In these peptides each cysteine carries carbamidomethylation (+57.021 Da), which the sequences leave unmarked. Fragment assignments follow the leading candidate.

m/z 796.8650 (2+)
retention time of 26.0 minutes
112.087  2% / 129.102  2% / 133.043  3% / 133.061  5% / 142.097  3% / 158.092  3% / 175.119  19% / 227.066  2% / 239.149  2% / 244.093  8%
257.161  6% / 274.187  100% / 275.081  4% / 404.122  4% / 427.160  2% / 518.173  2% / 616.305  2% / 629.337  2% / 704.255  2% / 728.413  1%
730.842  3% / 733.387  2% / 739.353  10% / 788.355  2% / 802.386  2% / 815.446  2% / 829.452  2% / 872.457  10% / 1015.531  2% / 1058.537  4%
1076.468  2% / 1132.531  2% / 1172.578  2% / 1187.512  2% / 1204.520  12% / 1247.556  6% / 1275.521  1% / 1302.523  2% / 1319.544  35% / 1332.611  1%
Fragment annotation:
y_1 +R: 175.119
y_2 +V: 274.187
y_12++: 739.353
b_2 +DQ: 244.093
b_3 +C: 404.122
b_4 +N: 518.173
b_5 +W: 704.255
b_10: 1204.520
b_11 +D: 1319.544
y_1-NH3: 158.092
y_2-NH3: 257.161
y_5-NH3: 629.337
y_6-NH3: 728.413
y_7-NH3: 815.446
y_8-NH3: 872.457
y_9-NH3: 1058.537
y_10-NH3: 1172.578
y_11-NH3: 1332.611
y_12-NH3++: 730.842
b_2-NH3: 227.066
b_11-NH3: 1302.523
parent-NH3++: 788.355
int CN: 275.081
immonium R-NH3: 112.087
immonium C(cam): 133.043
Possible peptides:
1) DQCNWGSVRTDVR (prob. 99%)
Formula: C64H101N23O23S
Matched intensity: 87%
Backbone bonds with an ion: 8 of 12
Neutral mass: 1591.715 Da
Order taken from the database: G6-T10

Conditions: The sample: run type: standard. Fragmentation | HCD. Material: synthetic peptides.